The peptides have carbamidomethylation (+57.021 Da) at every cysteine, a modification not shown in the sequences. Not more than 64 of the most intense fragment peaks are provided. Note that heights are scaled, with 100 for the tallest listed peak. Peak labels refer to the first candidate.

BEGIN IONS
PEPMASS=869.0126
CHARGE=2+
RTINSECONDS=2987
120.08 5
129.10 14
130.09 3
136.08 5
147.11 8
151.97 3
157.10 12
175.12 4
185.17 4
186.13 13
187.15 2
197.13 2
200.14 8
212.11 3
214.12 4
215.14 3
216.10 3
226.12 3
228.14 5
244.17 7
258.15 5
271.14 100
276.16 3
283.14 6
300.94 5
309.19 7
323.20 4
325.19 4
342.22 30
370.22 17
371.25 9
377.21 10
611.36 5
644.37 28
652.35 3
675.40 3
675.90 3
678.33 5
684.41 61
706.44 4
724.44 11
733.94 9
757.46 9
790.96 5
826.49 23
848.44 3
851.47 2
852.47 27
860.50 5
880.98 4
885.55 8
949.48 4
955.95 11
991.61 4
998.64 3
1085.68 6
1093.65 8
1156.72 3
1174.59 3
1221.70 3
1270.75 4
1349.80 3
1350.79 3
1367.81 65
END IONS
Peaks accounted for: 147.11 -> y1 | 276.16 -> y2 | 377.21 -> y3 | 644.37 -> y6 | 757.46 -> y7 | 885.55 -> y8 | 998.64 -> y9 | 1085.68 -> y10 | 1156.72 -> y11 | 1270.75 -> y12 | 1367.81 -> y13 | 684.41 -> y13++ | 733.94 -> y14++ | 790.96 -> y15++ | 157.10 -> b2 | 271.14 -> b3 | 370.22 -> b4 | 652.35 -> b7 | 852.47 -> b9 | 1093.65 -> b11 | 130.09 -> y1-NH3 | 258.15 -> y2-H2O | 1349.80 -> y13-H2O | 1350.79 -> y13-NH3 | 675.40 -> y13-H2O++ | 675.90 -> y13-NH3++ | 129.10 -> a2 | 342.22 -> a4 | 860.50 -> p-NH3++ | 186.13 -> internal VN-CO | 187.15 -> internal IT-CO | 197.13 -> internal VP | 212.11 -> internal PN | 214.12 -> internal VN | 215.14 -> internal IT | 283.14 -> internal PNA | 611.36 -> internal PNASIK
First choice: GVNVPNASIKLPGITEK [0.99]
Chemical formula: C77H133N21O24; Theoretical neutral mass: 1735.9832 Da; Backbone bonds with an ion: 13 of 16; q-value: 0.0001; From protein: Pyruvate kinase (pyk, A0A1D2LXA8); Order not fixed by the main ion series: G1-V2, P12-I14

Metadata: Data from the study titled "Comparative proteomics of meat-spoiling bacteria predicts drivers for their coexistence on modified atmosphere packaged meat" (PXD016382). Digested with trypsin. Mass spectrometer: Q Exactive HF-X. Fragmentation method: HCD.